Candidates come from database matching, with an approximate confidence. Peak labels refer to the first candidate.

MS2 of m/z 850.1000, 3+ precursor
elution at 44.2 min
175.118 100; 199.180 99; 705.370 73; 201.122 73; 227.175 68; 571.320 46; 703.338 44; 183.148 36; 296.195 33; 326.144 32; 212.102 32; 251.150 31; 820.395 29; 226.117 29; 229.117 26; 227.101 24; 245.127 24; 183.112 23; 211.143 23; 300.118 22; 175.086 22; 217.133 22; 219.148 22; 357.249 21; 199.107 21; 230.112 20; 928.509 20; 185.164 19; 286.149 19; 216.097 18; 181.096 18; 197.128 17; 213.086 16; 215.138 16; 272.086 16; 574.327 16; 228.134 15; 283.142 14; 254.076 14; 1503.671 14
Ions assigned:
y1 175.118
a2 199.180
b2 227.175
y2-NH3 286.149
y5 574.327
y6 705.370
y7 820.395
Ranking:
1) LLISLSQGNRDESTNVDMSLAQR with an M+1 precursor (tentative)
Precursor neutral mass: 2547.278 Da (M+1 peak)

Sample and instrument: Biological source: Homo sapiens. The protease here was trypsin. Acquired with HCD fragmentation.